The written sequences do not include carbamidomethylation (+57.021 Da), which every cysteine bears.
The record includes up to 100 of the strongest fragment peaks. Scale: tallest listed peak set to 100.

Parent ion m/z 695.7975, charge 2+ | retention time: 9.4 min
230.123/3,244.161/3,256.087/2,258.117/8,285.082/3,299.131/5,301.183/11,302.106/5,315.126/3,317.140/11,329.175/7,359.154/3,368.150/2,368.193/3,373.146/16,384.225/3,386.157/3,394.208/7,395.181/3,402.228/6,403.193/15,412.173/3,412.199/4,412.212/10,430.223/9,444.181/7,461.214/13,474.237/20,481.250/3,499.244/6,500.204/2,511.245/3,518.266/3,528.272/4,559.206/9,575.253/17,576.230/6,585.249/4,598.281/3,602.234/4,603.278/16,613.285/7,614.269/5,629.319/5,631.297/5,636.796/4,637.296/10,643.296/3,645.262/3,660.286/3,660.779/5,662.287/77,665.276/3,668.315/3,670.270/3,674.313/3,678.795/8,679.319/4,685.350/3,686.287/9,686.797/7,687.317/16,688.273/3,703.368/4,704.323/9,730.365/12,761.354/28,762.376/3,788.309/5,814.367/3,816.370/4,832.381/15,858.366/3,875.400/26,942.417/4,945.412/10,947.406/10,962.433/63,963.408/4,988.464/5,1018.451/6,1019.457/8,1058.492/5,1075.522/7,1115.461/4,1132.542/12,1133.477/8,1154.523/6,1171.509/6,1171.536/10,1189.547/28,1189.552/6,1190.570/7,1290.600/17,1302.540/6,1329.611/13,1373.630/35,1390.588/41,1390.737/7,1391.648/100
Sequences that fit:
  AWDADQTEANNR | 99%
PTMs: none
Monoisotopic mass: 1389.5909 Da
Precursor error: -7.5 ppm
Intensity explained: 19%
Bond coverage: 7 of 11
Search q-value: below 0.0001
From protein: Cadherin-related family member 2 (CDHR2, Q9BYE9)
Position in protein: 718-729
Neutral mass: 1389.580 Da
Order not shown by the fragments: A1-W2, A9-R12
Annotated peaks: 230.123 -> a2 | 258.117 -> b2 | 373.146 -> b3 | 444.181 -> b4 | 474.237 -> y4 | 559.206 -> b5 | 603.278 -> y5 | 686.797 -> precursor-18^2+ | 704.323 -> y6 | 788.309 -> b7 | 814.367 -> y7-18 | 832.381 -> y7 | 947.406 -> y8 | 1018.451 -> y9 | 1115.461 -> y10-18 | 1133.477 -> y10 | 1390.588 -> precursor

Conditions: Digestion: trypsin.